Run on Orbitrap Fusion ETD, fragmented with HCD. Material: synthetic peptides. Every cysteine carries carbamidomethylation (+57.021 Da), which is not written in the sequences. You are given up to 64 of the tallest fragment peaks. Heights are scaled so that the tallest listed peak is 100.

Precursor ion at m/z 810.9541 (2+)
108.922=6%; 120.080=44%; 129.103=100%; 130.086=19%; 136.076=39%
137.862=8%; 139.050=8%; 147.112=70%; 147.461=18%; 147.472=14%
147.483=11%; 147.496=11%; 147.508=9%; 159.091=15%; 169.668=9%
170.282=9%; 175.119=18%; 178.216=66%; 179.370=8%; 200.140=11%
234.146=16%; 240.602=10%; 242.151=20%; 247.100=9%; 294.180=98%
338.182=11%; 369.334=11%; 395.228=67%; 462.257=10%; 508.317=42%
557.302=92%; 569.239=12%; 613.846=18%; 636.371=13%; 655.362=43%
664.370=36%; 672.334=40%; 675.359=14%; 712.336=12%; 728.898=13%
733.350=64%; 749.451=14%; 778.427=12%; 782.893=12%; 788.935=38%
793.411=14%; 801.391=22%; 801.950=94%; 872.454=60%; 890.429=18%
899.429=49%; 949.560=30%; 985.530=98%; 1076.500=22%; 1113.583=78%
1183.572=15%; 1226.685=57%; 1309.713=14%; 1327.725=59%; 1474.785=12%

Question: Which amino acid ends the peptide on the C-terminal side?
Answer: Lysine [K].

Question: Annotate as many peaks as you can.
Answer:
ion	m/z
F immonium	120.080
y1-H2O	129.103
y1-NH3	130.086
y1	147.112
LQ internal	242.151
y2	294.180
y3	395.228
y4	508.317
b5	557.302
b11 2+	613.846
y5	636.371
b12-H2O 2+	655.362
b12 2+	664.370
b6	672.334
y11 2+	675.359
b13-H2O 2+	728.898
y6	749.451
parent-H2O 2+	801.950
b8	872.454
y8	949.560
b9	985.530
b10	1113.583
b11	1226.685
b12-H2O	1309.713
b12	1327.725
b13	1474.785

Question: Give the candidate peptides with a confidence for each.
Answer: {"TGIREDSILQLTFK": "99%"}